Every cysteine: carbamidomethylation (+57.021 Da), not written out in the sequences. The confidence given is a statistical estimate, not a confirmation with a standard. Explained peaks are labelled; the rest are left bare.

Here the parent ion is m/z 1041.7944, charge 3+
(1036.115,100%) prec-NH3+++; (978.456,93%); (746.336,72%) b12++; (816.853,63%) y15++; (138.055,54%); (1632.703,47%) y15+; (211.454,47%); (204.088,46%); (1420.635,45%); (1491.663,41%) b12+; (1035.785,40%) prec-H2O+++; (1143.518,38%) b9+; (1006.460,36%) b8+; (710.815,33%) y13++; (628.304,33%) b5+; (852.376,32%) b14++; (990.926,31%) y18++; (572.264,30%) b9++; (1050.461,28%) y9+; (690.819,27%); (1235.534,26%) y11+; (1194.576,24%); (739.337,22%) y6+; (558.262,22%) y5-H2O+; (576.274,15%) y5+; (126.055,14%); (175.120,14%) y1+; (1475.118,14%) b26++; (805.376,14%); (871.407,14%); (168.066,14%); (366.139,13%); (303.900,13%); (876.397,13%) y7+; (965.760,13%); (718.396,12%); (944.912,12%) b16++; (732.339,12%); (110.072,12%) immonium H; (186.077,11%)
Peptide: IDRQDQSYHYGQPDGQGQSSHYGQTDR (90%)
Modified residues: none
Formula: C129H187N43O49
Precursor error: +4.8 ppm
Bond coverage: 11 of 26
Protein's organism: Homo sapiens
Neutral mass: 3122.361 Da
Stretches of unproven order: I1-D5, Q6-Y8, Y10-Q12, P13-D14, G15-Q16, G17-Q18, G23-D26

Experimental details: Sample: Homo sapiens. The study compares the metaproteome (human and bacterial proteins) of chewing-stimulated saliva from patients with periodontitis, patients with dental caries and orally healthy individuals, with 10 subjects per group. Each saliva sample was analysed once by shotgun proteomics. Experimental condition: material: stimulated saliva; extract: LysC and trypsin digest; method: nano-LC C18 reversed phase, Q Exactive HF, top12 DDA HCD. Cleavage enzyme: trypsin. Dissociation method: HCD.